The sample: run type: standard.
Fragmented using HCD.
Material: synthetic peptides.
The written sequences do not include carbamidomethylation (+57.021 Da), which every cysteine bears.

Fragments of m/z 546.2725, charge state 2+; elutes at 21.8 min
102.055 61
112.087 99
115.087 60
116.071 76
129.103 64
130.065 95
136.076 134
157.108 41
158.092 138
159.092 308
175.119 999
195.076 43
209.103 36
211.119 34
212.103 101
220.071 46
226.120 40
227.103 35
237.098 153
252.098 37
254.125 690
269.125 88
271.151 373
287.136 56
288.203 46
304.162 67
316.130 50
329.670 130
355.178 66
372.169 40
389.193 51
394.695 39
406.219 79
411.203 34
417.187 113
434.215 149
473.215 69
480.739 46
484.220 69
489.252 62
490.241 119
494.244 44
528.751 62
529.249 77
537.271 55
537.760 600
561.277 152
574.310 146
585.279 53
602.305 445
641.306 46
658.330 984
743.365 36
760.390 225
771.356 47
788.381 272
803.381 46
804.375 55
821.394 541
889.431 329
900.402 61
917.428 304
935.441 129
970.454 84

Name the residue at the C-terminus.
Arginine (R).

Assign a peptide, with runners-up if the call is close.
NRYPAWER (prob. 0.99)

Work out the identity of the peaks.
102.055 (imm(E)) | 112.087 (imm(R-17)) | 136.076 (imm(Y)) | 157.108 (y1-18) | 158.092 (y1-17) | 159.092 (imm(W)) | 175.119 (y1) | 254.125 (b2-17) | 271.151 (b2) | 287.136 (y2-17) | 304.162 (y2) | 316.130 (int. WE) | 329.670 (y5^2+) | 355.178 (int. PAW) | 394.695 (b6^2+) | 406.219 (a3) | 411.203 (y6^2+) | 417.187 (b3-17) | 434.215 (b3) | 473.215 (y3-17) | 480.739 (y7-17^2+) | 484.220 (int. PAWE) | 489.252 (y7^2+) | 490.241 (y3) | 537.271 (prec-18^2+) | 537.760 (prec-17^2+) | 561.277 (y4) | 574.310 (a5) | 585.279 (b5-17) | 602.305 (b5) | 641.306 (y5-17) | 658.330 (y5) | 760.390 (a6) | 771.356 (b6-17) | 788.381 (b6) | 803.381 (y6-18) | 804.375 (y6-17) | 821.394 (y6) | 889.431 (a7) | 900.402 (b7-17) | 917.428 (b7)

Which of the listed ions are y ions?
y1, y2, y3, y4, y5, y6 and y7.

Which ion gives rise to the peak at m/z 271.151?
m/z 271.151 = b2; the first 2 residues (NR), charge 1+.

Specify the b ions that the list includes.
b2, b3, b5, b6 and b7.